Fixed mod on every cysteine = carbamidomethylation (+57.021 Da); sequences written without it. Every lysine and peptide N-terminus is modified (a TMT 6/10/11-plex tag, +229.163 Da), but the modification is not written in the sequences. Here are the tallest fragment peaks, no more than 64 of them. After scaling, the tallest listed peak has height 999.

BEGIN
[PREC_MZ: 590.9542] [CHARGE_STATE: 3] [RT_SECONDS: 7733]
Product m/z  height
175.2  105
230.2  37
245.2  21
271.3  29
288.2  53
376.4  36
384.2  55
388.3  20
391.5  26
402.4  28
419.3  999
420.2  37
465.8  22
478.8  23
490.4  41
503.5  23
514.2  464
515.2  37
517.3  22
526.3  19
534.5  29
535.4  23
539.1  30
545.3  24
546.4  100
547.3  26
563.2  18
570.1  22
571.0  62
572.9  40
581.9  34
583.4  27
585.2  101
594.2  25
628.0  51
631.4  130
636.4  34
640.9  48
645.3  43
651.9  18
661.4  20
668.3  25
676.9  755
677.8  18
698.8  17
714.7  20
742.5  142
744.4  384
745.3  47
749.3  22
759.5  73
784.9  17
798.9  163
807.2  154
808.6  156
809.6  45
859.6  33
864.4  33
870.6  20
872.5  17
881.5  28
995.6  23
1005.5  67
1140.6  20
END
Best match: GMQVNMDIPDMLR with a sodium ion in place of a proton (+21.982 Da) (unlocalised), probable, 90%
Protein: Nebulette (Nebl, B7ZCI2)
Protein positions: 535-547
Taxon: Mus musculus
Measured neutral mass: 1769.841 Da
Peak labels:
m/z 175.2: y1
m/z 271.3: y2-NH3
m/z 288.2: y2
m/z 419.3: y3
m/z 420.2: y3 13C
m/z 514.2: b7++
m/z 517.3: y4-NH3
m/z 546.4: b3
m/z 547.3: b3 13C
m/z 571.0: b8++
m/z 585.2: p-H2O+++
m/z 631.4: y5
m/z 676.9: b10++
m/z 742.5: b11++ or b5-NH3
m/z 744.4: y6
m/z 745.3: y6 13C
m/z 759.5: b5
m/z 798.9: b12++
m/z 864.4: y7-NH3
m/z 881.5: y7
m/z 1140.6: b8

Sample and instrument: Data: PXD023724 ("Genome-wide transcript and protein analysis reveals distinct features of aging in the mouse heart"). The sample was obtained from Mus musculus. Conditions of this sample: strain: Diversity Outbred; material: heart; mixed in run: 10 mice of ages 6, 12 and 18 months, both sexes. The digestion used trypsin. For these measurements the instrument was Orbitrap Fusion and fragmentation was done by CID. Fragment m/z values are accurate only to about 0.5.